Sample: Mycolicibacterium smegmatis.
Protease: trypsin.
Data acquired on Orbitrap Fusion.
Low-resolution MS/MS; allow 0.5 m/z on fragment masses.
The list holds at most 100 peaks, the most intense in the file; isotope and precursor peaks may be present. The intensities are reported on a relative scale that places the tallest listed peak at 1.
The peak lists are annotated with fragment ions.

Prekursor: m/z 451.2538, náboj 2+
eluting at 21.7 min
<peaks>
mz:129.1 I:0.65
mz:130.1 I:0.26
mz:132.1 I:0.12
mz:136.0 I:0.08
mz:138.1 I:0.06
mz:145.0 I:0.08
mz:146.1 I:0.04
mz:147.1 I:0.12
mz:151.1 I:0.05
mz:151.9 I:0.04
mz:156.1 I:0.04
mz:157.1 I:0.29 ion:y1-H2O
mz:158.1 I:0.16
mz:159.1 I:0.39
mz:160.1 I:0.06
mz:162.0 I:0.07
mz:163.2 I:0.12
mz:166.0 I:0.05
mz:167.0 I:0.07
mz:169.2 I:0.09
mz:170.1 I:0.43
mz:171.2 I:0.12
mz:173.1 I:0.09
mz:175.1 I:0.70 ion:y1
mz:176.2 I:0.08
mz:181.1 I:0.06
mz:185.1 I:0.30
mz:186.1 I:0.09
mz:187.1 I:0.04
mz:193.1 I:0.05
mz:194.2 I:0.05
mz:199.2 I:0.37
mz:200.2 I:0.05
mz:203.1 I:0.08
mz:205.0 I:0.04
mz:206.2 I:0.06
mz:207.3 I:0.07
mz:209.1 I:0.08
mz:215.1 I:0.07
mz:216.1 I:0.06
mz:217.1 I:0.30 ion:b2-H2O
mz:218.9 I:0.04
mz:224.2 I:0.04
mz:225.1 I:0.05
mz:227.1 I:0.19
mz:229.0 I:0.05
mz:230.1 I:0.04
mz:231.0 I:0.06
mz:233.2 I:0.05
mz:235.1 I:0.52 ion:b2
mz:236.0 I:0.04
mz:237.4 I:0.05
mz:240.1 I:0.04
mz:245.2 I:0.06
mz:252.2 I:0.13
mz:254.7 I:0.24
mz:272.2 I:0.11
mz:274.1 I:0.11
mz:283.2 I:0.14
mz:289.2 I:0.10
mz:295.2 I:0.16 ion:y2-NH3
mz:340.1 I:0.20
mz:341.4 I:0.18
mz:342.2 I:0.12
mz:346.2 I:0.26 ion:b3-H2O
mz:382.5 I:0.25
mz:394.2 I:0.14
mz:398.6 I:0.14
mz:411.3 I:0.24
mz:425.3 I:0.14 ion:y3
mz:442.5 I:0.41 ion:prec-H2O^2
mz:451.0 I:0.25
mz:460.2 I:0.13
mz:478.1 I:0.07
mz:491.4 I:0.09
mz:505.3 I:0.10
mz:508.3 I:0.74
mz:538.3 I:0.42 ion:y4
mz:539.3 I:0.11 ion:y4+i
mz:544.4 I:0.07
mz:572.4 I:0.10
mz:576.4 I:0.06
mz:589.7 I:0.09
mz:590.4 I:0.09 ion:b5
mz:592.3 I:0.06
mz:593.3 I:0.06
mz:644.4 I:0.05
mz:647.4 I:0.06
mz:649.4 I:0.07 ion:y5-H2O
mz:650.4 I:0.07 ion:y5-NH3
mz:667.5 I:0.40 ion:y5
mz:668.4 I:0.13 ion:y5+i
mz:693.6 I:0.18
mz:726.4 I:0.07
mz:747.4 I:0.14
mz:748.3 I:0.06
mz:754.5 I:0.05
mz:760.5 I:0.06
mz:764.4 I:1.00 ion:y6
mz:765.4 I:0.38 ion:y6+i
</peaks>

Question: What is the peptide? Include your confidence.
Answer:
#1 HPELLHR | 99%

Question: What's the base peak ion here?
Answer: That peak, m/z 764.4, is y6: the last 6 residues (PELLHR), charge 1+.

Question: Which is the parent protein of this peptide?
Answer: 3'-phosphoadenosine 5'-phosphosulfate sulfotransferase (PAPS reductase)/FAD synthetase (MSMEI_1210, I7G3E1), residues 206 to 212 (shared; other genes: 1).

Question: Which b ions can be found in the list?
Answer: b2 and b5.

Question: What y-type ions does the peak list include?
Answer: y1, y3, y4, y5 and y6.